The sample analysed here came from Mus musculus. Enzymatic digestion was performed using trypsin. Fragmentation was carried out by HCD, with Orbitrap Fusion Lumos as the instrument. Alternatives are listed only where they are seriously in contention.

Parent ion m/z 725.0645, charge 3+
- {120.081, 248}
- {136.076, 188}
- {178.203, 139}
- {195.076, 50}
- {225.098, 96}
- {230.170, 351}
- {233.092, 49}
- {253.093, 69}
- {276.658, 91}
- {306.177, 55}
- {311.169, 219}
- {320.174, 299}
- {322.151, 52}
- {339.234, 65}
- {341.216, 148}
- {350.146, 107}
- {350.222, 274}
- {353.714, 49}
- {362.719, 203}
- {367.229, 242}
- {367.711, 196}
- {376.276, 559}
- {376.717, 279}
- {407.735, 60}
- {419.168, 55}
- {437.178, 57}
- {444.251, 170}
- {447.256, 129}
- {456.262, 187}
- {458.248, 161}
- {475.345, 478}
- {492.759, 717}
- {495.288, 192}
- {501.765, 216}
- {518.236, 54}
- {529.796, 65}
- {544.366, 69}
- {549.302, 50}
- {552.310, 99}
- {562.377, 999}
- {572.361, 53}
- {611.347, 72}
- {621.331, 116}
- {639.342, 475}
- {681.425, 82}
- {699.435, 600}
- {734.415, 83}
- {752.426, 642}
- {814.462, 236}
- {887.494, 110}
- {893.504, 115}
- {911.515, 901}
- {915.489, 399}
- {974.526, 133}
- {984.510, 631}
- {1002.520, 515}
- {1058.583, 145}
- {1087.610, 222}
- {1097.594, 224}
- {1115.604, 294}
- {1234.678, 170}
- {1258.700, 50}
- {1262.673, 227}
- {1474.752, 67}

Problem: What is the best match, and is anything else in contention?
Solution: [TMT6plex]-HQGSLYSLFPDHSVK[TMT6plex]
Probability: 99%

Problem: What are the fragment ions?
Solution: imm. F at 120.081 | imm. Y at 136.076 | internal HS at 225.098 | cleaved tag at 230.170 | internal DH at 253.093 | b3++ at 276.658 | b4-H2O++ at 311.169 | b4++ at 320.174 | a1 at 339.234 | y4-H2O++ at 341.216 | internal PDH at 350.146 | y4++ at 350.222 | b1 at 367.229 | b5-H2O++ at 367.711 | y1 at 376.276 | b5++ at 376.717 | y5++ at 407.735 | internal PDHS at 437.178 | y6-H2O++ at 447.256 | y6++ at 456.262 | b6++ at 458.248 | y2 at 475.345 | b7-H2O++ at 492.759 | b2 at 495.288 | b7++ at 501.765 | y7++ at 529.796 | y3-H2O at 544.366 | b8-H2O++ at 549.302 | b3 at 552.310 | y3 at 562.377 | a4 at 611.347 | b4-H2O at 621.331 | b4 at 639.342 | y4-H2O at 681.425 | y4 at 699.435 | b5-H2O at 734.415 | b5 at 752.426 | y5 at 814.462 | a6 at 887.494 | y6-H2O at 893.504 | y6 at 911.515 | b6 at 915.489 | a7 at 974.526 | b7-H2O at 984.510 | b7 at 1002.520 | y7 at 1058.583 | a8 at 1087.610 | b8-H2O at 1097.594 | b8 at 1115.604 | a9 at 1234.678 | y9 at 1258.700 | b9 at 1262.673 | b11 at 1474.752

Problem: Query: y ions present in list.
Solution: y1, y2, y3, y4, y5, y6, y7 and y9.

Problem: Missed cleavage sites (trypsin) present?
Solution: Zero.